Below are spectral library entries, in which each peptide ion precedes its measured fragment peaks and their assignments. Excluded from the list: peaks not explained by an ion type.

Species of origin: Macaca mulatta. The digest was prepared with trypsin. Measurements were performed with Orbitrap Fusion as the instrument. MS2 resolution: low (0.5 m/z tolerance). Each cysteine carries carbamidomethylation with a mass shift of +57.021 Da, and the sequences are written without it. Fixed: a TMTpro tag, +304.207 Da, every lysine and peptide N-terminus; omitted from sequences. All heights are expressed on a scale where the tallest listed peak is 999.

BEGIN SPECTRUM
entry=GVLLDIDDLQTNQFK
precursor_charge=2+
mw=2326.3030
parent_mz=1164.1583
451.36 <250> "y1"
598.45 <182> "y2"
687.47 <272> "b4"
726.39 <248> "y3"
802.57 <999> "b5"
803.48 <248> "b5 isotope"
915.63 <321> "b6"
916.71 <162> "b6 isotope"
941.49 <280> "y5"
1030.59 <493> "b7"
1031.64 <318> "b7 isotope"
1069.56 <181> "y6"
1127.61 <619> "b8-H2O"
1145.57 <379> "b8"
1182.75 <271> "y7"
1297.80 <582> "y8"
1298.84 <256> "y8 isotope"
1368.73 <242> "b10-H2O"
1386.80 <301> "b10"
1525.81 <562> "y10"
1526.78 <562> "y10 isotope"
1640.97 <337> "y11"
1729.99 <171> "b13"
1731.07 <210> "b13 isotope"
1753.90 <187> "y12"
1754.79 <169> "y12 isotope"
1867.13 <273> "y13"
END SPECTRUM
Match confidence: almost certain